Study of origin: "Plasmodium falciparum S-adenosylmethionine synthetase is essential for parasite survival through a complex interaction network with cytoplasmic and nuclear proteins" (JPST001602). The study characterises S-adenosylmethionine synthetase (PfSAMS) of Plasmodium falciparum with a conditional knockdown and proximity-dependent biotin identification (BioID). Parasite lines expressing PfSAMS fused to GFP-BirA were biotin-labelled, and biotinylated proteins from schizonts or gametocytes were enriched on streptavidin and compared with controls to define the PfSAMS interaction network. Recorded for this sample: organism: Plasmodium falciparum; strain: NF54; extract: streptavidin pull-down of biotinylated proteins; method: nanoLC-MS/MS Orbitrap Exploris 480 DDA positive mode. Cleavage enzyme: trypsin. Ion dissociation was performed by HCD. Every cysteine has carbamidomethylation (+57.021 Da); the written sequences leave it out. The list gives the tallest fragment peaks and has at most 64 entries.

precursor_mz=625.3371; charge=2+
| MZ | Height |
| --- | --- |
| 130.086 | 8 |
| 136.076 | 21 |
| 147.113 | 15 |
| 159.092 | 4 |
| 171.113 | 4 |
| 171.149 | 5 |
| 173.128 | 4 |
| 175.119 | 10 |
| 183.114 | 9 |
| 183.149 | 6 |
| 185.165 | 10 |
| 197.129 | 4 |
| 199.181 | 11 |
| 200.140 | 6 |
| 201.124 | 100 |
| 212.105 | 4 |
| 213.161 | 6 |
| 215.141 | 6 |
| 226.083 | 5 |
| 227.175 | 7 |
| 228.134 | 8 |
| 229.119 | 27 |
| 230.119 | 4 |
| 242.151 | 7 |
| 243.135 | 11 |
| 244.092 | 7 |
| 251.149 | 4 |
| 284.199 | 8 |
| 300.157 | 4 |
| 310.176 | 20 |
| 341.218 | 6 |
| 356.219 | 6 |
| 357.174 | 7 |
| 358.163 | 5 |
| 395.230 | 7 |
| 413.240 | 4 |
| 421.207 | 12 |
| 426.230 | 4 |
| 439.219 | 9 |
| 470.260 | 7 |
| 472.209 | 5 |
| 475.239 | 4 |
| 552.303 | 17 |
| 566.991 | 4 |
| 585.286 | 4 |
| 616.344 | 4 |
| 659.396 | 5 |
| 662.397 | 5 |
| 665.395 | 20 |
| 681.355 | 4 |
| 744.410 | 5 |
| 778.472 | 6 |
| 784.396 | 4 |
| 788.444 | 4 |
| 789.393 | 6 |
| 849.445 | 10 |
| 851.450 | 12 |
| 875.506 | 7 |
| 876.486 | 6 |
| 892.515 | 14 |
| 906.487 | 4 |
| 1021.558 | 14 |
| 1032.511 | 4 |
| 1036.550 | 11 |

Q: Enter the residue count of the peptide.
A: It has 10 residues.

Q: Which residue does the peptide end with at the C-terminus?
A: That is lysine (K).

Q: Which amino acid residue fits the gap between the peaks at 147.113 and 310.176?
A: The peaks are 163.063 apart, matching tyrosine (Y) with residue mass 163.063.

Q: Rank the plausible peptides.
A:
- DLENIILEYK 99%

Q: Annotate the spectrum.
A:
| m/z | ion |
|---|---|
| 147.113 | y1 |
| 310.176 | y2 |
| 439.219 | y3 |
| 552.303 | y4 |
| 778.472 | y6 |
| 892.515 | y7 |
| 1021.558 | y8 |
| 229.119 | b2 |
| 358.163 | b3 |
| 472.209 | b4 |
| 585.286 | b5 |
| 130.086 | y1-NH3 |
| 421.207 | y3-H2O |
| 201.124 | a2 |
| 199.181 | int II-CO |
| 200.140 | int NI-CO |
| 215.141 | int LE-CO |
| 226.083 | int EN-H2O |
| 227.175 | int II |
| 228.134 | int NI |
| 243.135 | int LE |
| 244.092 | int EN |
| 341.218 | int NII |
| 356.219 | int ILE |
| 470.260 | int LENI |
| 136.076 | immonium Y |